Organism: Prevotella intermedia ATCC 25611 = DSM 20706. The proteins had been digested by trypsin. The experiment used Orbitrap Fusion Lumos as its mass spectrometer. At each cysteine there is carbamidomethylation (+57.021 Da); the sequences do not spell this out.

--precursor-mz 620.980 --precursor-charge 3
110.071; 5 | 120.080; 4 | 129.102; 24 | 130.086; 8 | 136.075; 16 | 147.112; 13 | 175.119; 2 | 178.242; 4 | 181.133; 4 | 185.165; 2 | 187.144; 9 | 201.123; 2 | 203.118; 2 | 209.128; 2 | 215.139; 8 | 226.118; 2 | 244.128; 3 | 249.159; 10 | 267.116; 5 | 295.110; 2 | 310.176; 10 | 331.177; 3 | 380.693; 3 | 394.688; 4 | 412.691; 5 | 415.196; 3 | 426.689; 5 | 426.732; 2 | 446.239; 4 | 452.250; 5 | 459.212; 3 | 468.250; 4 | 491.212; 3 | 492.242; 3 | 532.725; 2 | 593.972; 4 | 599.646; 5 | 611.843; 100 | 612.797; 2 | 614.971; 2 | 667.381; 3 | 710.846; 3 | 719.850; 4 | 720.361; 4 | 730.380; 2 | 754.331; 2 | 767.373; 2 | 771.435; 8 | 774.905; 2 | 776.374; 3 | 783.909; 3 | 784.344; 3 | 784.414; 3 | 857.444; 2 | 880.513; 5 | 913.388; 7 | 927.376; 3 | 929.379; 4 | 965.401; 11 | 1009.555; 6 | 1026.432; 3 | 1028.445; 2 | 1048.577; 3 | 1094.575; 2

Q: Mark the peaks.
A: 147.11: y1 +K, 310.18: y2 +Y, 880.51: y7, 1009.56: y8 +E, 783.91: y12++, 857.44: y13++ +F, 295.11: b2 +M[+15.9949]F, 426.69: b6++, 491.21: b7++ +E, 776.37: b12++, 129.10: y1-H2O, 130.09: y1-NH3, 774.91: y12-H2O++, 532.73: b8-H2O++, 767.37: b12-H2O++, 267.12: a2, 599.65: precursor-CH4SO+++, 614.97: precursor-H2O+++, 110.07: immonium H, 120.08: immonium F, 136.08: immonium Y, 784.41: y12++ 13C

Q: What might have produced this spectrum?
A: M[+15.9949]FKEYHETLDKLYK [confident]

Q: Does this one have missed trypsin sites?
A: 2, located after K3 and K11.

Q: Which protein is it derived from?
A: DUF349 domain-containing protein (CTM59_04055, A0A2M8TMY3), residues 515 to 528; the same sequence is also encoded elsewhere (other genes: 13).

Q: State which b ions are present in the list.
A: b2, b6, b7 and b12.

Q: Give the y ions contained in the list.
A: y1, y2, y7, y8, y12 and y13.